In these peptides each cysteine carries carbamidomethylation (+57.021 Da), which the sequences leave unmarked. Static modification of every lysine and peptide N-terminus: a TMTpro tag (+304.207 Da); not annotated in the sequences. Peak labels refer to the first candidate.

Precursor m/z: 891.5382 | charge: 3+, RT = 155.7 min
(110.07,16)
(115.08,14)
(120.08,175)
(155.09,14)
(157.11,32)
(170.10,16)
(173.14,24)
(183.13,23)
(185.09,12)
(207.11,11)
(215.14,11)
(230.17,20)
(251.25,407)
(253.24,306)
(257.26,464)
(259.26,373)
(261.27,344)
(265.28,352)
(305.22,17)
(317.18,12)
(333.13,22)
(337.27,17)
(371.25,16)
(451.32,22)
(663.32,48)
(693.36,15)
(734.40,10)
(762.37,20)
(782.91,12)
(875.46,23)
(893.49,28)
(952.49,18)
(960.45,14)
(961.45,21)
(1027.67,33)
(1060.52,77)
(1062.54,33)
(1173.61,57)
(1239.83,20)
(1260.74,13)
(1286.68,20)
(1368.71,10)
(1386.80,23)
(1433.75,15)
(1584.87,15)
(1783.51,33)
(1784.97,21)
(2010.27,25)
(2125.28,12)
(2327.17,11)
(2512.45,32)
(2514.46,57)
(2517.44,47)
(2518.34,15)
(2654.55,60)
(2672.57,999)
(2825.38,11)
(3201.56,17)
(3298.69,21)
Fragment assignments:
- y1, 451.32
- y4, 1027.67
- y6, 1239.83
- y13, 2010.27
- y14, 2125.28
- b3, 663.32
- b6, 961.45
- b7, 1060.52
- b8, 1173.61
- b9, 1286.68
- b10, 1433.75
- precursor, 2672.57
- imm F, 120.08
What it could be:
  ENDPSNVLLFLVGSKK (prob. 90%)
Calculated mass: 2671.5730 Da
Mass error: +7.4 ppm
Share of listed intensity explained: 33%
From protein: Ras-related protein Rab-34 (Rab34, A0A9J7K0Q7)
Protein positions: 154-169
Species: Cricetulus griseus
Measured neutral mass: 2671.593 Da

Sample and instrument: Taxonomy: Cricetulus griseus. The sample: run type: fraction series; strain: CHO-K1 GS; material: cells; extract: tryptic peptides, high pH reversed-phase fraction; fraction: fraction 4. Protease for the digest: trypsin. Instrument | timsTOF Pro.